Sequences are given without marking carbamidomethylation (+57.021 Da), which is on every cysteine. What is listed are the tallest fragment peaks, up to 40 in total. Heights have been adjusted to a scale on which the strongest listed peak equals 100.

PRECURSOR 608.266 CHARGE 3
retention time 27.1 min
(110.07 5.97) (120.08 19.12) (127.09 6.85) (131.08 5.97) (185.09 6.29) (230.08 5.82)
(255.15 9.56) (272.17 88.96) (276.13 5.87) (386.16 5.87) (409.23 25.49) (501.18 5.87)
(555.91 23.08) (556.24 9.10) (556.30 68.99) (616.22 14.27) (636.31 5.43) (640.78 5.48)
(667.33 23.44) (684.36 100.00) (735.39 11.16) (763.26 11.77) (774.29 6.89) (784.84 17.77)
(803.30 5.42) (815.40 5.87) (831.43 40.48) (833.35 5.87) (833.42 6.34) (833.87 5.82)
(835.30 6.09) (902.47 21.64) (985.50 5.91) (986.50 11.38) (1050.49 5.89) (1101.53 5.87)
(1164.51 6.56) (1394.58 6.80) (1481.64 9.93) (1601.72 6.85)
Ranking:
1. TGPSSNDDM(ox)AFQFHPR: 0.99
Mods: oxidation on M9; Formula: C77H111N23O27S; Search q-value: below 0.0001; Protein: Uncharacterized protein lgals4 isoform X3 (lgals4, A0A9R0BDJ3); Residues: 1450-1465; Taxon: Cyprinus carpio; Residues whose order the peaks leave open: T1-D7, P15-R16
Peak labels:
immonium H: 110.07
immonium F: 120.08
a2: 131.08
PS internal: 185.09
ND internal: 230.08
y2-NH3: 255.15
y2: 272.17
FQ internal: 276.13
y3: 409.23
y4: 556.30
PSSNDD internal: 616.22
y5-NH3: 667.33
y5: 684.36
b8: 774.29
y6: 831.43
y7: 902.47
y8-CH4SO: 985.50
y9: 1164.51

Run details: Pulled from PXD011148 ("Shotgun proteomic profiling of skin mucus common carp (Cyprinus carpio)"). The material is from Cyprinus carpio. Experimental condition: material: skin mucus; treatment: Ichthyophthirius multifiliis exposure by cohabitation; time: 1 day post-exposure; group: exposed 1 day. Proteolysis: trypsin. Spectra from TripleTOF 5600.